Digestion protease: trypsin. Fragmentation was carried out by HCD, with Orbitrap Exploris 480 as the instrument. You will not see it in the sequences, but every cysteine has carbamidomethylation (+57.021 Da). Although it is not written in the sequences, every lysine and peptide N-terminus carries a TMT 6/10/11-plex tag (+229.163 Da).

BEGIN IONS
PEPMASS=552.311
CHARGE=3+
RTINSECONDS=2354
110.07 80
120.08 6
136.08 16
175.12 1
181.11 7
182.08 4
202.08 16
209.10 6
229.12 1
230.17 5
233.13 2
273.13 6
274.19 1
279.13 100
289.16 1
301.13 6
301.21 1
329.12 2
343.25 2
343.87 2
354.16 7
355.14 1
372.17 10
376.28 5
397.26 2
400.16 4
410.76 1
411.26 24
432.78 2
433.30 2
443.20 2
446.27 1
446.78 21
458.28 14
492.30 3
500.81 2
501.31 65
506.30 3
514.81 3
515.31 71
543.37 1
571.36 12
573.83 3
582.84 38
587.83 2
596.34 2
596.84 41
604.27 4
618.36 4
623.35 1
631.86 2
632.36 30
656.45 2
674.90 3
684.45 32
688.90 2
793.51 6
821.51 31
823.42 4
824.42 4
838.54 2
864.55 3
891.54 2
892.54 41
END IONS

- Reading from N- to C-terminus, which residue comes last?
  Tyrosine, symbol Y.

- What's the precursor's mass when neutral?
  The value is 1653.911 Da, the product of (m/z − 1.00728) and 3.

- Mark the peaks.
  - y1, 182.08
- y2, 279.13
- b1, 343.25
- b2, 458.28
- b3, 571.36
- b4, 684.45
- b5, 821.51
- b5 2+, 411.26
- b6, 892.54
- b6 2+, 446.78
- b7 2+, 515.31
- b8 2+, 596.84
- b9 2+, 632.36
- b10 2+, 688.90
- b7-H2O 2+, 506.30
- b8-H2O 2+, 587.83
- b9-H2O 2+, 623.35
- a3, 543.37
- a4, 656.45
- a5, 793.51
- a6, 864.55
- int. HA-CO, 181.11
- int. HA, 209.10
- int. DL, 229.12
- int. HY-CO, 273.13
- int. HY, 301.13
- int. AHY, 372.17
- int. AHYA, 443.20
- imm(H), 110.07
- imm(Y), 136.08
- whole tag, 230.17

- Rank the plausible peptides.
  #1 LDLLHAHYAIPY, 0.99

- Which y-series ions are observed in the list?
  y1 and y2.

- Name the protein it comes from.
  N-acetyl-alpha-D-glucosaminyl L-malate synthase (AOB46_17110, A0A0N0ZV89, Chryseobacterium indologenes), residues 85 to 96 (shared; other genes: 3).

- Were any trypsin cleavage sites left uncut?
  No, none.

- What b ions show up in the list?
  b1, b2, b3, b4, b5, b6, b7, b8, b9 and b10.